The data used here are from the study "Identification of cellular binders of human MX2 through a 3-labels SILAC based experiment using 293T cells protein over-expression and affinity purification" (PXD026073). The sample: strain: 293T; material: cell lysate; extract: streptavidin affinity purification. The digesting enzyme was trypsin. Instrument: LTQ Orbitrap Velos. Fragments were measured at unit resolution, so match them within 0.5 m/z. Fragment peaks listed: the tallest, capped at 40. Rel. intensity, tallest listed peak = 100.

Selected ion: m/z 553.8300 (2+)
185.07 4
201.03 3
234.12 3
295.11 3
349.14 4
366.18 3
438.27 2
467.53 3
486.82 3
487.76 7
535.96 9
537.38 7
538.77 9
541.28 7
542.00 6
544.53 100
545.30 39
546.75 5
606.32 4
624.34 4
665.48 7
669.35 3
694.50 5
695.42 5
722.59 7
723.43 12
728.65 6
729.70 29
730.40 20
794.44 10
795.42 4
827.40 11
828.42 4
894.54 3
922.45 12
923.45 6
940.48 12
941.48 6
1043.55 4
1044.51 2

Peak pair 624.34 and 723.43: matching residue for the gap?
Gap of 99.09 observed, consistent with residue mass 99.07 for valine (V).

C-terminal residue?
Arginine (R).

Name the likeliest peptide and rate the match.
R[Label:13C(6)15N(4)]ISAVSVAQR[Label:13C(6)15N(4)] (99%)

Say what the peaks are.
185.07 y1, 295.11 y2-18, 349.14 b3-18, 366.18 y3-18, 438.27 b4, 537.38 b5, 544.53 precursor-18^2, 606.32 b6-18, 624.34 b6, 669.35 y6, 695.42 a7, 723.43 b7, 794.44 b8, 795.42 b8 isotope, 827.40 y8, 828.42 y8 isotope, 894.54 a9, 922.45 b9, 940.48 y9, 941.48 y9 isotope

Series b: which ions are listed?
b4, b5, b6, b7, b8 and b9.

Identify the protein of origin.
ATP-dependent RNA helicase DHX30 (DHX30, Q7L2E3), residues 493 to 502.

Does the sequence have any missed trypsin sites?
No site was missed.